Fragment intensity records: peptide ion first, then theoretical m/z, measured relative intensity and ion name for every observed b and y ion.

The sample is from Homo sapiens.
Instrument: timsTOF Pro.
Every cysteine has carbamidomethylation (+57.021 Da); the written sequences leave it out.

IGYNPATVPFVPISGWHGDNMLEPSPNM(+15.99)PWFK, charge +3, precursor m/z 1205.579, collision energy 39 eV
294.181	266	y2
419.699	797	y6++
448.219	405	b4
480.261	999	y3
545.272	734	b5
577.313	367	y4
616.309	544	b6
717.357	771	b7
724.349	316	y5
816.425	443	b8
838.392	367	y6
918.975	784	b17++
1060.546	480	b10
1159.615	190	b11
1228.562	645	y21++
1248.604	531	b23++
1351.630	759	y23++
1400.156	658	y24++
1519.712	291	b28++

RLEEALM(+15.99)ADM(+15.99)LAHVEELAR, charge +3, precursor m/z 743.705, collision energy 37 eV
359.240	405	y3
399.235	621	b3
427.230	560	y7++
430.221	513	b7++
462.749	999	y8++
488.283	655	y4
519.291	446	y9++
523.253	446	b9++
528.278	74	b4
592.808	432	y10++
596.770	506	b10++
599.315	203	b5
617.325	391	y5
653.312	378	b11++
685.840	425	y12++
712.399	378	b6
716.394	580	y6
757.361	668	b13++
759.358	520	y13++
853.453	290	y7
859.434	351	b7
924.490	203	y8
992.479	169	b17++
1037.574	182	y9
1045.498	675	b9
1305.618	169	b11

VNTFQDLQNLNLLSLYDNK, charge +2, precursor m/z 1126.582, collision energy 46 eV
261.156	867	y2
315.166	698	b3
376.183	867	y3
462.235	578	b4
539.246	530	y4
590.293	879	b5
652.330	975	y5
705.320	650	b6
739.362	782	y6
818.404	638	b7
852.446	999	y7
946.463	397	b8
965.530	301	y8
1060.506	590	b9
1079.573	686	y9
1287.633	541	b11
1306.700	891	y11
1434.759	530	y12
1513.801	120	b13

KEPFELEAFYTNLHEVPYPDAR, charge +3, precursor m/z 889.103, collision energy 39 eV
246.156	157	y2
258.145	227	b2
361.183	35	y3
458.236	135	y4
502.266	96	b4
542.265	279	y9++
598.807	192	y10++
621.299	166	y5
631.309	176	b5
706.352	336	y12++
718.352	999	y6
744.393	77	b6
787.884	166	y13++
791.893	42	b13++
817.420	263	y7
860.422	195	b14++
861.418	250	y14++
873.435	32	b7
896.936	131	y15++
924.944	99	b15++
946.463	186	y8
961.458	195	y16++
974.478	179	b16++
1018.000	416	y17++
1082.521	237	y18++
1083.522	269	y9
1091.541	128	b9
1104.536	359	b18++
1156.055	211	y19++
1196.606	144	y10
1204.582	35	y20++
1210.576	160	b20++
1246.094	202	b21++

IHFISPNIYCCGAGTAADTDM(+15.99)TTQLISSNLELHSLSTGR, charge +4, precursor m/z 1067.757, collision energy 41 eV
398.219	296	b3
461.761	632	b8++
511.303	418	b4
598.335	122	b5
620.336	296	y6
657.344	754	y12++
703.323	816	b11++
731.834	479	b12++
757.395	306	y7
767.352	693	b13++
795.863	418	b14++
809.430	235	b7
846.387	724	b15++
877.973	571	y16++
881.906	632	b16++
917.424	785	b17++
922.515	510	b8
928.497	500	y17++
999.522	999	y9
1025.462	316	b19++
1052.539	438	y19++
1085.578	224	b9
1160.576	408	y21++
1218.090	560	y22++
1245.609	102	b10
1253.608	112	y23++
1257.540	306	b23++
1289.127	112	y24++
1339.651	500	y25++
1368.161	347	y26++
1403.680	581	y27++
1512.206	112	y29++
1533.698	438	b13